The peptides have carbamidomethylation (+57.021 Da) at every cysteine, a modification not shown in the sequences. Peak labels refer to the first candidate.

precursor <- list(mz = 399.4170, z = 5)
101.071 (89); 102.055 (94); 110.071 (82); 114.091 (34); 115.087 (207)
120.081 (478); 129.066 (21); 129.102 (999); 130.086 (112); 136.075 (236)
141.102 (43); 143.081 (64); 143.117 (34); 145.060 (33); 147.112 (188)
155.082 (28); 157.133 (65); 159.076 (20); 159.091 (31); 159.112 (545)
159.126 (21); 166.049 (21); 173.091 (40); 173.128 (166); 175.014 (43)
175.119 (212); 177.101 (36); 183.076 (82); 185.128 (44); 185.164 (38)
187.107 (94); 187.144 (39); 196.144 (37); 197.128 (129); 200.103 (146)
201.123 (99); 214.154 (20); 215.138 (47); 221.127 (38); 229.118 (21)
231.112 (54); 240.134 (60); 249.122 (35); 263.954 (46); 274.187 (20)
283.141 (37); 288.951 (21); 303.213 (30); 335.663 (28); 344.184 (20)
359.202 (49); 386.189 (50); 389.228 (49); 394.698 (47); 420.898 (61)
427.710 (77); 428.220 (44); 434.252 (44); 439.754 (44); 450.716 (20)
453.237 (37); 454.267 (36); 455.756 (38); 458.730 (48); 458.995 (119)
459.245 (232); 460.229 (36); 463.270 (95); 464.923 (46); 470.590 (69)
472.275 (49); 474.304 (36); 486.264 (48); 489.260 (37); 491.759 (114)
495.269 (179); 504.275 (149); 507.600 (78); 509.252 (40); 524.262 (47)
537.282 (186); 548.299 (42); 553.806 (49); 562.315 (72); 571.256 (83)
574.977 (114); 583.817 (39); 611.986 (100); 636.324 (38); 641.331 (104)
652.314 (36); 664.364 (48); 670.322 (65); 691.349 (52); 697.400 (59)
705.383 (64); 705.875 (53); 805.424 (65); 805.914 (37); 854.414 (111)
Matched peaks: 175.119 y1 | 303.213 y2 | 434.252 y3 | 562.315 y4 | 691.349 y5 | 854.414 y6 | 427.710 y6++ | 491.759 y7++ | 548.299 y8++ | 583.817 y9++ | 641.331 y10++ | 705.383 y11++ | 470.590 y11+++ | 805.424 y13++ | 537.282 y13+++ | 574.977 y14+++ | 143.081 b2 | 115.087 a2 | 101.071 immonium Q | 102.055 immonium E | 136.075 immonium Y
Plausible peptides:
1) AAQIAEKDAIKYEQMKR, probability 0.99
Modified residues: none
Theoretical neutral mass: 1992.0462 Da
Precursor mass error: +1.2 ppm
Intensity explained: 24%
Bonds covered: 14 of 16
Residues the ladder does not order: A5-E6

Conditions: This sample is of Homo sapiens origin. Experimental condition: material: ejaculated spermatozoa. The proteins underwent trypsin digestion. Fragmentation = HCD.